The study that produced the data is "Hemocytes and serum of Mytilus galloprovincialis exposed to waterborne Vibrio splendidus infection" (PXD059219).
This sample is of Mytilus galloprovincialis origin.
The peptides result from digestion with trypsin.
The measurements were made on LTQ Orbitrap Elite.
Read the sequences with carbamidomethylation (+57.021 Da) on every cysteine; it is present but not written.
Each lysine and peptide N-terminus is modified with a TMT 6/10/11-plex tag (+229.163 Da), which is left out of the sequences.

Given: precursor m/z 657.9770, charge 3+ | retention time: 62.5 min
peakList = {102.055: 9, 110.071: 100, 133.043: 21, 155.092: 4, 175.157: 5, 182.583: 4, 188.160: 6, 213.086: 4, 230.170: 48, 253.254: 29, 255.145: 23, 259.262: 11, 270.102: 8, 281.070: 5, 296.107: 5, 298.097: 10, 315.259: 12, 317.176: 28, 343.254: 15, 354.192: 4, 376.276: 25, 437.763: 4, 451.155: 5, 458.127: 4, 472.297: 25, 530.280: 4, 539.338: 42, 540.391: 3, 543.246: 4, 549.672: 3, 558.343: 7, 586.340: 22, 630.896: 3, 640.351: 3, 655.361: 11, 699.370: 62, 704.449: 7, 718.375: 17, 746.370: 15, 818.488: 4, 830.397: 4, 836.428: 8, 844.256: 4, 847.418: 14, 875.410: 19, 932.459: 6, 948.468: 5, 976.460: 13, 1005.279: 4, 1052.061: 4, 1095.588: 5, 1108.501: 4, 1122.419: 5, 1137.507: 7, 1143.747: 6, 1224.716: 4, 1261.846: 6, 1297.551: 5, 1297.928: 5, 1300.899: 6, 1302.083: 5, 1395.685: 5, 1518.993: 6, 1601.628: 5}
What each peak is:
376.276,y1 +K
539.338,y2 +Y
699.370,y3 +C
836.428,y4 +H
343.254,b1 +I
472.297,b2 +E
586.340,b3 +N
746.370,b4 +C
875.410,b5 +E
976.460,b6 +T
315.259,a1
558.343,a3
718.375,a4
847.418,a5
948.468,a6
270.102,int CH-CO
298.097,int CH
458.127,int CHC
102.055,E immonium
110.071,H immonium
133.043,C(cam) immonium
230.170,whole tag
Best match: IENCETCHCYK - confident
Elemental formula: C76[13C]8H132N20[15N]2O26S3
Theoretical neutral mass: 1970.9054 Da
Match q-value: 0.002
Source protein: Uncharacterized protein (MGAL_10B039496, A0A8B6FZX4)
Protein positions: 44-54
Organism: Mytilus galloprovincialis
Observed mass: 1970.909 Da
Order not fixed by the main ion series: none